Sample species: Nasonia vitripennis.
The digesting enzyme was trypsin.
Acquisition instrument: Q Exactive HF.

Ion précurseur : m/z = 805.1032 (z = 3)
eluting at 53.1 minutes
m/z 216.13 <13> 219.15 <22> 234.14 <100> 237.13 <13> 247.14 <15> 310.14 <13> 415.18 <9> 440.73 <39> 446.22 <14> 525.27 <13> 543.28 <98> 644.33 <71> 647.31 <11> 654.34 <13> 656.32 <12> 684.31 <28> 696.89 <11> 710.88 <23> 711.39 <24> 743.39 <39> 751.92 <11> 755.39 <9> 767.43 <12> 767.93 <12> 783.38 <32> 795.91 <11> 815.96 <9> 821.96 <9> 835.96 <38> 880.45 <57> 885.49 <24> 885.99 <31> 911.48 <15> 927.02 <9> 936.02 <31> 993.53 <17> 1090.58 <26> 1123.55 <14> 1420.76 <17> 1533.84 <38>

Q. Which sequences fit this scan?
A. VFNEGHVKPDIALIHVTPPDSK
Probability: 99%

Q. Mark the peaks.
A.
216.13 y2-H2O
219.15 a2
234.14 y2
237.13 internal HV
247.14 b2
310.14 internal PPD
440.73 y8(2+)
446.22 y4
525.27 y5-H2O
543.28 y5
644.33 y6
654.34 b12(2+)
656.32 a6
684.31 b6
710.88 b13(2+)
711.39 b13(2+)+i
743.39 y7
751.92 y14(2+)
755.39 a7
767.43 b14(2+)
767.93 b14(2+)+i
783.38 b7
815.96 y15(2+)
835.96 b15(2+)
880.45 y8
885.49 b16(2+)
885.99 b16(2+)+i
911.48 b8
936.02 b17(2+)
993.53 y9
1090.58 b20(2+)
1123.55 b10
1420.76 b13
1533.84 b14

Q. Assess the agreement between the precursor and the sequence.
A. Calculated m/z: 805.1007; error: +3.2 ppm.

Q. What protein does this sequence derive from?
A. Acetyl-CoA hydrolase (A0A7M7QU47), residues 149 to 170.